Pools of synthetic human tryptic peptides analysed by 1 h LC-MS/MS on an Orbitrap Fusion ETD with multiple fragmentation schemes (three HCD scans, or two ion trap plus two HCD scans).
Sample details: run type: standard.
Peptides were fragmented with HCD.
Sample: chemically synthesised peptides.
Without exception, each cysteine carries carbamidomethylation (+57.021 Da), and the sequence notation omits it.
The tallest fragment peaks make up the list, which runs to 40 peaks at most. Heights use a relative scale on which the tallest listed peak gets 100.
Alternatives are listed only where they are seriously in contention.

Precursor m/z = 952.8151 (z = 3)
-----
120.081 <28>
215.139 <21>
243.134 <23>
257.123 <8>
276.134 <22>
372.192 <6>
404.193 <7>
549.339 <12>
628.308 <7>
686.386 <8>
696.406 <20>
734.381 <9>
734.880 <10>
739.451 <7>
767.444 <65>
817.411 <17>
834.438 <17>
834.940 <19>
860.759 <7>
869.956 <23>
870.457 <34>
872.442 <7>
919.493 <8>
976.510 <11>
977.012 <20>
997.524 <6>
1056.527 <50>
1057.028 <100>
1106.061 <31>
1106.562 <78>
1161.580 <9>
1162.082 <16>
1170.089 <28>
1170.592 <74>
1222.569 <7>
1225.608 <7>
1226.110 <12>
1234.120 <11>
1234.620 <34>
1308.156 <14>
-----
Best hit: ELFQQVCNVASIRDAQFFGLCVVR (90%)
Modifications: only the fixed ones; Elemental formula: C126H198N36O36S2; Monoisotopic mass: 2855.4211 Da; Precursor mass error: +0.8 ppm; Measured neutral mass: 2855.423 Da; Residues whose order the peaks leave open: E1-L2, S11-I12, R13-Q16, F17-R24
Peak labels:
| m/z | ion |
|---|---|
| 997.524 | y8 |
| 734.381 | y12(2+) |
| 834.438 | y14(2+) |
| 869.956 | y15(2+) |
| 919.493 | y16(2+) |
| 976.510 | y17(2+) |
| 1056.527 | y18(2+) |
| 1106.061 | y19(2+) |
| 1170.089 | y20(2+) |
| 1234.120 | y21(2+) |
| 243.134 | b2 |
| 1161.580 | y20-NH3(2+) |
| 1225.608 | y21-NH3(2+) |
| 372.192 | b3-H2O |
| 628.308 | b5-H2O |
| 215.139 | a2 |
| 404.193 | internal-FQQ |
| 120.081 | immonium F |
| 734.880 | y12(2+) 13C |
| 834.940 | y14(2+) 13C |
| 870.457 | y15(2+) 13C |
| 977.012 | y17(2+) 13C |
| 1057.028 | y18(2+) 13C |
| 1106.562 | y19(2+) 13C |
| 1162.082 | y20-NH3(2+) 13C |
| 1170.592 | y20(2+) 13C |
| 1226.110 | y21-NH3(2+) 13C |